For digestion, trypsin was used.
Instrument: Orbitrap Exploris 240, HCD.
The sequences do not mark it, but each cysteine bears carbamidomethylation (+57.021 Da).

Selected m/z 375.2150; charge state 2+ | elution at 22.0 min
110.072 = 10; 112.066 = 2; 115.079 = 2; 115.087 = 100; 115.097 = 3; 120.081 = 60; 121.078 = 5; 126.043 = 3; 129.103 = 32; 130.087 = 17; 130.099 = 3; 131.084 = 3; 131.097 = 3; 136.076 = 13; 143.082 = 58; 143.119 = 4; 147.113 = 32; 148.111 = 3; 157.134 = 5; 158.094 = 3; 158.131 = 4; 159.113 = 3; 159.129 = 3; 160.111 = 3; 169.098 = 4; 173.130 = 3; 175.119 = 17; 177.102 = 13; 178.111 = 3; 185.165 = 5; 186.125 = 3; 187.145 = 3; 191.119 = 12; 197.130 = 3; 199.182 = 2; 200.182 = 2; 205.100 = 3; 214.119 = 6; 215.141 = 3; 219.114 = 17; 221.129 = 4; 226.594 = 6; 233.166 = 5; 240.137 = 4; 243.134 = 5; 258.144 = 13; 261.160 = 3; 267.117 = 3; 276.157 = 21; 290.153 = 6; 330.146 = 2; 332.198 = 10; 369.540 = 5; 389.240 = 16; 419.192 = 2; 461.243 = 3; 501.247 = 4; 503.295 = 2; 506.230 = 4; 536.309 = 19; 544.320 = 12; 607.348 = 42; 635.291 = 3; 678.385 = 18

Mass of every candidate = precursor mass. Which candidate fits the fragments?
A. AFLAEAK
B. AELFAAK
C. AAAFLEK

Select C (AAAFLEK).

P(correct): 0.99
Fragment annotation: y1 = 147.113 | y2 = 276.157 | y3 = 389.240 | y4 = 536.309 | y5 = 607.348 | y6 = 678.385 | b2 = 143.082 | b3 = 214.119 | y1-H2O = 129.103 | y1-NH3 = 130.087 | y2-H2O = 258.144 | a2 = 115.087 | a3 = 186.125 | internal AF-CO = 191.119 | internal LE-CO = 215.141 | internal AF = 219.114 | internal FL-CO = 233.166 | internal LE = 243.134 | internal FL = 261.160 | internal AAF = 290.153 | internal AFL = 332.198 | internal AFLE = 461.243 | imm(F) = 120.081